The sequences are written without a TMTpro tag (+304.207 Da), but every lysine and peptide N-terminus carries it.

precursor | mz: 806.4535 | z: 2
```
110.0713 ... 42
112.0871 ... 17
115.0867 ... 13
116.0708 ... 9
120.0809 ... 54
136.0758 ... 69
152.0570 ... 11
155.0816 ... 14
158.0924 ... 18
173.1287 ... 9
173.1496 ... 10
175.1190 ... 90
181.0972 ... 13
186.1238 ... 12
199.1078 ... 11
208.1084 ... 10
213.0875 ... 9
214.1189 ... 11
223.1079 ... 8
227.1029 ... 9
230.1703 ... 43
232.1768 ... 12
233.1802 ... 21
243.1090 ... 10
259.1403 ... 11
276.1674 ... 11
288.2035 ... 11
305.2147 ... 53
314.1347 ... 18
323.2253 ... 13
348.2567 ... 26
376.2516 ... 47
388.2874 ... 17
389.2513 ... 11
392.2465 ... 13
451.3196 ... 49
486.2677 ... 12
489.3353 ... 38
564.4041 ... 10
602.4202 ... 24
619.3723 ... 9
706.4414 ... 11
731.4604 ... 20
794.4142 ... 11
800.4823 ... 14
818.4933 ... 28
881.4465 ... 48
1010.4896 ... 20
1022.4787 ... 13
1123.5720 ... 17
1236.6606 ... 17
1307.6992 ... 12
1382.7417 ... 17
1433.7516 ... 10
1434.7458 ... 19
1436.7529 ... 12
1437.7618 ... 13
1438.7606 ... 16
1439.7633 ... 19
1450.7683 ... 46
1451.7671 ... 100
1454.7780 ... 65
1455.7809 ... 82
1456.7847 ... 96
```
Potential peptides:
- ALIESYQNLTR (prob. 99%)
PTMs: only the fixed ones
Elemental formula: C65[13C]7H119N17[15N]2O22
Theoretical neutral mass: 1610.8953 Da
Error: -1.7 ppm
Matched intensity: 38%
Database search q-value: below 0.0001
Species: Homo sapiens
Precursor neutral mass: 1610.892 Da
Matched peaks:
175.1190  y1 +R
276.1674  y2 +T
389.2513  y3 +L
794.4142  y6 +YQN
881.4465  y7 +S
1010.4896  y8 +E
1123.5720  y9 +I
1236.6606  y10 +L
376.2516  b1 +A
489.3353  b2 +L
602.4202  b3 +I
731.4604  b4 +E
818.4933  b5 +S
158.0924  y1-17
259.1403  y2-17
486.2677  y4-17
800.4823  b5-18
348.2567  a1
112.0871  immonium R-17
136.0758  immonium Y
305.2147  intact tag

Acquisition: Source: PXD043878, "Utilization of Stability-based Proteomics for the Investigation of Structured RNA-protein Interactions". The sample derives from Homo sapiens. The protease used was trypsin. Spectra were acquired by HCD fragmentation; the instrument was Orbitrap Exploris 480.